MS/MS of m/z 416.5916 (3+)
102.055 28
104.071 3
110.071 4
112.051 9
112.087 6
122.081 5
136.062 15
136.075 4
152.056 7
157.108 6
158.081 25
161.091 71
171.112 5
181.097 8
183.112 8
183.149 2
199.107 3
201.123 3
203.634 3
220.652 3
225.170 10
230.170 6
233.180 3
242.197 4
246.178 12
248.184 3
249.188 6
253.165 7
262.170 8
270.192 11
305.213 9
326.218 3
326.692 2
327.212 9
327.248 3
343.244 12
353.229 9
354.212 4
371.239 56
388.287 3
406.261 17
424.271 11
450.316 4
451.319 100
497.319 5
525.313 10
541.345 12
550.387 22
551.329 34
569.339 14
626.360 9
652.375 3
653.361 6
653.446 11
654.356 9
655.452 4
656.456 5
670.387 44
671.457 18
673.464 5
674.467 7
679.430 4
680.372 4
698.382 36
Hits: {"RLTPTEVK(tmtpro)": "firm"}
Modifications: a TMTpro tag on K8 | Formula: C49[13C]7H99N13[15N]2O16 | Theoretical neutral mass: 1246.7570 Da | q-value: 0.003 | From protein: Proteasome subunit alpha type-2 (PSMA2, P25787) | Taxon: Homo sapiens | Precursor neutral mass: 1246.753 Da
Peaks accounted for: 451.319 y1 | 550.387 y2 | 679.430 y3 | 270.192 b2 | 371.239 b3 | 569.339 b5 | 698.382 b6 | 253.165 b2-NH3 | 353.229 b3-H2O | 354.212 b3-NH3 | 551.329 b5-H2O | 680.372 b6-H2O | 242.197 a2 | 343.244 a3 | 541.345 a5 | 670.387 a6 | 102.055 immonium E | 112.087 immonium R-NH3 | 305.213 intact tag

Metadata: The biological material was derived from Homo sapiens. Recorded for this sample: strain: PC3; fraction: 5. Digestion enzyme: trypsin. Tandem mass spectra were obtained on Q Exactive by means of HCD fragmentation.